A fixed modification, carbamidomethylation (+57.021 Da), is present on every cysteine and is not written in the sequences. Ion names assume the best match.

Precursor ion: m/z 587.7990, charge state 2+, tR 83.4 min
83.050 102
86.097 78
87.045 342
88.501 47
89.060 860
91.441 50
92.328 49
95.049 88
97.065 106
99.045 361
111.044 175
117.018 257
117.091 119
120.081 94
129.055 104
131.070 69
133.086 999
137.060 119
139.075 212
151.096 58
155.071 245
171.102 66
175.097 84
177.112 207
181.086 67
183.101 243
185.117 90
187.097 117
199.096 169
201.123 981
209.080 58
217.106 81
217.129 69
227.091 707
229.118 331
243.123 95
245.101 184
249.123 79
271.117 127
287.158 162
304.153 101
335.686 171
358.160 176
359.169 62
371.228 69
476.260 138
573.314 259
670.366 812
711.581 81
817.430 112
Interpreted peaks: 476.260: y4, 573.314: y5 +P, 287.158: y5++, 670.366: y6 +P, 335.686: y6++, 817.430: y7 +F, 229.118: b2 +DI, 358.160: b3 +E, 201.123: a2, 86.097: immonium L/I, 120.081: immonium F
Proposed sequence: DIEFPPPFGR
Confidence: very strong, 99%
Also possible: none found
Elemental formula: C56H79N13O15; Theoretical neutral mass: 1173.5819 Da; Precursor mass error: +1.4 ppm; Matched intensity: 32%; Bond coverage: 5 of 9; Protein match: ATP-citrate synthase (ACLY, P53396); Residues: 235-244; Species: Homo sapiens; Neutral mass: 1173.583 Da; Cleavage: one end was not made by the enzyme; Order taken from the database: D1-I2, P7-R10

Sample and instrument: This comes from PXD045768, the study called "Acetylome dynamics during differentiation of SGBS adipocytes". This sample is of Homo sapiens origin. Conditions of this sample: strain: SGBS; material: differentiating adipocytes (cells); treatment: adipogenic differentiation; extract: acetyl-lysine immunoaffinity enriched peptides. The enzyme used for digestion was trypsin. Which instrument? Q Exactive HF.